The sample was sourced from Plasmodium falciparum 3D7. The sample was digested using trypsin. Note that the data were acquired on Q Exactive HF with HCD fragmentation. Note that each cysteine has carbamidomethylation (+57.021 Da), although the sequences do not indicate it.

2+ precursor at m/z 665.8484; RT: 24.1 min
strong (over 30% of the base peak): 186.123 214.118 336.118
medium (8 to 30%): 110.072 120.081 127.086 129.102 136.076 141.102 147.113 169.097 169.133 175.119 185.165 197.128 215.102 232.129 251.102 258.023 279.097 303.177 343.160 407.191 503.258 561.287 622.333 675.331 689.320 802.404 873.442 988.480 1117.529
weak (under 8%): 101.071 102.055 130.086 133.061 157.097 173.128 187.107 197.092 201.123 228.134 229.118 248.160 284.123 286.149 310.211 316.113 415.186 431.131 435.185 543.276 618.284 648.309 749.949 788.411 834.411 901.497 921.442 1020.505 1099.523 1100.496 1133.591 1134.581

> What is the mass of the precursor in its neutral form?
1329.682 Da [(m/z − 1.00728) × 2].

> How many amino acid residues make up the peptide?
Number of residues: 12.

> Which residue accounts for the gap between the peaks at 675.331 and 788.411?
A difference of 113.080 is observed; it matches leucine or isoleucine (L/I), residue mass 113.084.

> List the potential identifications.
- NVESLINPSETK - 99%

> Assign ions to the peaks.
y1 147.113, y2 248.160, y5 561.287, y6 675.331, y7 788.411, y8 901.497, b2 214.118, b3 343.160, b5 543.276, y1-H2O 129.102, y1-NH3 130.086, b2-NH3 197.092, a2 186.123, imm. E 102.055

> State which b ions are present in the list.
b2, b3 and b5.

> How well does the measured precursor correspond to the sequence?
The m/z should be 665.8461 in theory, so the error is +3.5 ppm.